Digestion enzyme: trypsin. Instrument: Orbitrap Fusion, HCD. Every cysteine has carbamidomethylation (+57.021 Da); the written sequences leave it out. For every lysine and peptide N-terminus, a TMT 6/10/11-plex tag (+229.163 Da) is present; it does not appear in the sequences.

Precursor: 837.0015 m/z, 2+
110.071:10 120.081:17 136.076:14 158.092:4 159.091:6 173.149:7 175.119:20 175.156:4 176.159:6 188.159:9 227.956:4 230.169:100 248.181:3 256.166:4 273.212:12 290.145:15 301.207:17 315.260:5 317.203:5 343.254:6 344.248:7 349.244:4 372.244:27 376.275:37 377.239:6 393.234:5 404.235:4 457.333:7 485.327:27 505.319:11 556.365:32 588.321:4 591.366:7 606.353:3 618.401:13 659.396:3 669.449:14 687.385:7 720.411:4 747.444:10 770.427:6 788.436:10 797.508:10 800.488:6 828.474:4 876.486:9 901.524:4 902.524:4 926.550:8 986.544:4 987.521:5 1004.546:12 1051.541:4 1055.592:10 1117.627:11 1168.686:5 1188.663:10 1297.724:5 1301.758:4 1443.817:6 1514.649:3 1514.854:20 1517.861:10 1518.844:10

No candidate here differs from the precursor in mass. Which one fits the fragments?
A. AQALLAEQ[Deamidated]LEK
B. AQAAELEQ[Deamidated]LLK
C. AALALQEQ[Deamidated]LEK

C, peptide AALALQEQ[Deamidated]LEK. Matches (b and y ions) = 11 for A, 3 for B and 19 for C.

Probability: 0.99
Interpreted peaks: 230.169: whole tag | 256.166: ALA internal | 273.212: a1 | 301.207: b1 | 344.248: a2 | 372.244: b2 | 376.275: y1 | 457.333: a3 | 485.327: b3 | 505.319: y2 | 556.365: b4 | 618.401: y3 | 669.449: b5 | 747.444: y4 | 797.508: b6 | 876.486: y5 | 926.550: b7 | 987.521: y6-NH3 | 1004.546: y6 | 1055.592: b8 | 1117.627: y7 | 1168.686: b9 | 1188.663: y8 | 1297.724: b10 | 1301.758: y9